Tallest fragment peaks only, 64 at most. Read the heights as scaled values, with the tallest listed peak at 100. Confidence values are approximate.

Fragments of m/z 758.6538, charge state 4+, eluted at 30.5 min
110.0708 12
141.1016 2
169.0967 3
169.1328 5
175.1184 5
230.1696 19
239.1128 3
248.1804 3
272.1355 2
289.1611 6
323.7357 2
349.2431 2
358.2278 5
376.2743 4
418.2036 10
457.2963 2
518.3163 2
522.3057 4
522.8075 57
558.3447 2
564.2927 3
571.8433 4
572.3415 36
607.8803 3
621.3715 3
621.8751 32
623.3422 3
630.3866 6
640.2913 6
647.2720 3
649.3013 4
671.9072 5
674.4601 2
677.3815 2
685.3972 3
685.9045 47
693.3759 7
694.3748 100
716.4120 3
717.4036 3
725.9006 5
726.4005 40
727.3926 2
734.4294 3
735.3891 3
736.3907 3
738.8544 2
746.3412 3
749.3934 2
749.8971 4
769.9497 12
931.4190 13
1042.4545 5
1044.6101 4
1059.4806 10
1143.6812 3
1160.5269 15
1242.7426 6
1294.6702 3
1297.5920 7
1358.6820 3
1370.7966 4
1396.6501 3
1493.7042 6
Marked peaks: {"y_1 +R": 175.1184, "y_2 +N": 289.1611, "y_3 +E": 418.2036, "y_5 +ND": 647.2720, "y_6 +V": 746.3412, "y_8 +GQ": 931.4190, "y_9 +Q": 1059.4806, "y_10 +T": 1160.5269, "y_11 +H": 1297.5920, "y_11^2": 649.3013, "y_12 +V": 1396.6501, "y_13 +P": 1493.7042, "b_2 +(+229.16)-SK(+229.16)": 674.4601, "b_6": 1044.6101, "b_6^2": 522.8075, "b_7 +V": 1143.6812, "b_7^2": 572.3415, "b_8 +V": 1242.7426, "b_8^2": 621.8751, "b_9 +Q": 1370.7966, "b_9^2": 685.9045, "b_10^2 +P": 734.4294, "b_11^2 +A": 769.9497, "y_2-NH3": 272.1355, "y_9-NH3": 1042.4545, "y_11-H2O^2": 640.2913, "internal PA-CO": 141.1016, "internal PA": 169.0967, "internal HT": 239.1128, "imm H": 110.0708, "tag ion": 230.1696}
Candidates, best first:
- (+229.16)-SK(+229.16)PASDVVQPAPVHTQGQVNDENR [almost certain]
Chemical formula: C123[13C]8H213N37[15N]2O43
Calculated monoisotopic mass: 3030.5889 Da
Mass error: -0.9 ppm
Matched intensity: 58%
Cleavages seen: 17 of 23
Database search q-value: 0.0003
Species: Mus musculus
Neutral mass: 3030.586 Da
Peptide ends: one end was not made by the enzyme
Stretches of unproven order: S1-K2, P3-D6, G17-Q18, N20-D21

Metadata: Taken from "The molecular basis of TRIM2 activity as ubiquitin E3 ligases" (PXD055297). The study's record names Homo sapiens and Mus musculus. Conditions of this sample: method: TMT isobaric labelling, high pH reversed-phase fractionation, nanoLC-MS/MS DDA; fraction: fraction 10. The digest was prepared with trypsin. MS2 fragmentation method: HCD.